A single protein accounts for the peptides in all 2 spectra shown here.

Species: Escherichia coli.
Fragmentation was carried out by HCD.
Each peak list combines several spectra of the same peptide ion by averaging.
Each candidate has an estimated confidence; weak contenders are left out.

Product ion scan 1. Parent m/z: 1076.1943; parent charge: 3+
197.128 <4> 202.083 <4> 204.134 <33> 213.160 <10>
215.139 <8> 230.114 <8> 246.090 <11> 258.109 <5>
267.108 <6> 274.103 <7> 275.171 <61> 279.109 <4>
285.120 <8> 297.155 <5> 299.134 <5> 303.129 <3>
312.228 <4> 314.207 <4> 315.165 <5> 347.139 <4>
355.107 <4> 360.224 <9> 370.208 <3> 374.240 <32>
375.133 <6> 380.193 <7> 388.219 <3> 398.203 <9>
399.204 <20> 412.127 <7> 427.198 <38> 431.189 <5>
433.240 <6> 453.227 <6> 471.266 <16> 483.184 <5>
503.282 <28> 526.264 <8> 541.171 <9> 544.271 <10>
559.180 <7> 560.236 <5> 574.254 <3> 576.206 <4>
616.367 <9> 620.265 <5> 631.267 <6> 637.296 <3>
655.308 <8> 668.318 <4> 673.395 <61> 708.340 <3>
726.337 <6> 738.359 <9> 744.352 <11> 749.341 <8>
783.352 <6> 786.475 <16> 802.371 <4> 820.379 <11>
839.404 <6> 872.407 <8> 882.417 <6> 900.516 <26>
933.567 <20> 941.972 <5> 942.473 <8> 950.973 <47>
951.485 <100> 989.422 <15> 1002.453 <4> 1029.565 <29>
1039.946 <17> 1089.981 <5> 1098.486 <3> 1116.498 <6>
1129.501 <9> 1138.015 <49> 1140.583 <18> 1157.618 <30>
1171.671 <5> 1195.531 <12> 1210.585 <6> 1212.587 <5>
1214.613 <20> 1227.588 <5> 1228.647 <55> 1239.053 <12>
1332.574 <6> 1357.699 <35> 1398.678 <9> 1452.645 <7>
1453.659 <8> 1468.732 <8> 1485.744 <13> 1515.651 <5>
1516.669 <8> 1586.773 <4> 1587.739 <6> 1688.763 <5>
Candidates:
1) C[+57.0215]EFDNVLLTPHIGGSTQEAQENIGLEVAGK - 0.99
Interpreted peaks:
y2+: 204.13
y3+: 275.17
y4+: 374.24
y5+: 503.28
y6+: 616.37
y7+: 673.40
y8+: 786.48
y9+: 900.52
y10+: 1029.57
y11+: 1157.62
y12+: 1228.65
y13+: 1357.70
y14+: 1485.74
y11-NH3+: 1140.58
y14-NH3+: 1468.73
y19-H2O++: 941.97
y19-NH3++: 942.47
LT-H2O internal: 197.13
GGS internal: 202.08
VL internal: 213.16
LT internal: 215.14
TQ internal: 230.11
QE internal: 258.11
GGST internal: 303.13
IGGS internal: 315.17

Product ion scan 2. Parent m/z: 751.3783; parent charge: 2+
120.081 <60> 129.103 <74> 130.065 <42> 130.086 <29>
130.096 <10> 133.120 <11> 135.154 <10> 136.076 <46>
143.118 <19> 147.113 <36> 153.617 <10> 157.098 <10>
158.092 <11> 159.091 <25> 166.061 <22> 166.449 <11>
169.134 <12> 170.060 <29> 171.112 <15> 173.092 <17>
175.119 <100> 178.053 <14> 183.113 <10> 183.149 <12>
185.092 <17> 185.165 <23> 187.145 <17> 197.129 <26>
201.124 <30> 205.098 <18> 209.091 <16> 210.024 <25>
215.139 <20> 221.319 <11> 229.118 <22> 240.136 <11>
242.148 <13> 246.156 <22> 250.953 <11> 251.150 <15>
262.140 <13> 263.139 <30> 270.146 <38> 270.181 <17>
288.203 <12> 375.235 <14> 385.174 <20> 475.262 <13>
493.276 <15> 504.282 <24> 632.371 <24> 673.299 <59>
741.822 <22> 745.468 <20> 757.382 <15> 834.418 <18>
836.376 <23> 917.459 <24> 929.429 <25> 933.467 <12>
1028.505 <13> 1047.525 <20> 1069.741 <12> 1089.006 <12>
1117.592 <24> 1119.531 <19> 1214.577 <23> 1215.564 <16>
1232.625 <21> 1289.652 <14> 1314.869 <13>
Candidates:
1) [+27.9949]-GALDDEQLKESIR - 0.99
Interpreted peaks:
y1+: 175.12
y2+: 288.20
y3+: 375.24
y4+: 504.28
y5+: 632.37
y6+: 745.47
y9+: 1117.59
y10+: 1232.63
b3+: 270.15
b4+: 385.17
b11+: 1214.58
y1-NH3+: 158.09
y8-NH3++: 493.28
y10-NH3+: 1215.56
a3+: 242.15

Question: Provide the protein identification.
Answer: D-3-phosphoglycerate dehydrogenase (serA, P0A9T0).

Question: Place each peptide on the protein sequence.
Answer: GALDDEQLKESIR (40-52), CEFDNVLLTPHIGGSTQEAQENIGLEVAGK (282-311).

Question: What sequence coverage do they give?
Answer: The protein has 410 residues and they cover 43 of them (10%).